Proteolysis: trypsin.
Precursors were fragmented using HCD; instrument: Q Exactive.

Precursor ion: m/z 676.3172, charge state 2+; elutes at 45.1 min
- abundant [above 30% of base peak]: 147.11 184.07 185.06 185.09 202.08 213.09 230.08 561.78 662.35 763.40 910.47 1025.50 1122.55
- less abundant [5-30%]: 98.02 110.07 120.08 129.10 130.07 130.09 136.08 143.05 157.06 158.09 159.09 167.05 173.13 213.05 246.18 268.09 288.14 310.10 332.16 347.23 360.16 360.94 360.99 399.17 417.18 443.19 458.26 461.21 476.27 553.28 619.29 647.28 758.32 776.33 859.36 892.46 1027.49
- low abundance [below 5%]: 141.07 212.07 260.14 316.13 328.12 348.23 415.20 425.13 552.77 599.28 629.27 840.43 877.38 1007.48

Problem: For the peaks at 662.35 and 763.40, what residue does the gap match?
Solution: The gap amounts to 101.05; the matching residue is threonine (T) at residue mass 101.05.

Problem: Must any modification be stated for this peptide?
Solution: Modifications to report: none.

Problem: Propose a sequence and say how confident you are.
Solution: NDPDFTWETVK
Posterior probability: 0.99

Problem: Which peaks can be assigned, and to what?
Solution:
imm F: 120.08
y1-H2O: 129.10
y1-NH3: 130.09
y1: 147.11
imm W: 159.09
DP-CO internal: 185.09
a2: 202.08
b2-H2O: 212.07
b2-NH3: 213.05
DP internal: 213.09
b2: 230.08
y2: 246.18
TW-CO internal: 260.14
TW internal: 288.14
b3-NH3: 310.10
WE internal: 316.13
DPD internal: 328.12
y3: 347.23
PDF internal: 360.16
TWE-H2O internal: 399.17
TWE internal: 417.18
b4-NH3: 425.13
y4-H2O: 458.26
PDFT internal: 461.21
y4: 476.27
y9-H2O(2+): 552.77
y9(2+): 561.78
PDFTW internal: 647.28
y5: 662.35
y6: 763.40
PDFTWE internal: 776.33
y7-H2O: 892.46
y7: 910.47
y8-H2O: 1007.48
y8: 1025.50
y9: 1122.55

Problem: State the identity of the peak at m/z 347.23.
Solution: Assignment for m/z 347.23: y3, i.e. the last 3 residues (TVK), charge 1+.

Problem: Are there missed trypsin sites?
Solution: No site was missed.

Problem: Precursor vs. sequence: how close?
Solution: Error +7.9 ppm vs. calculated m/z 676.3119.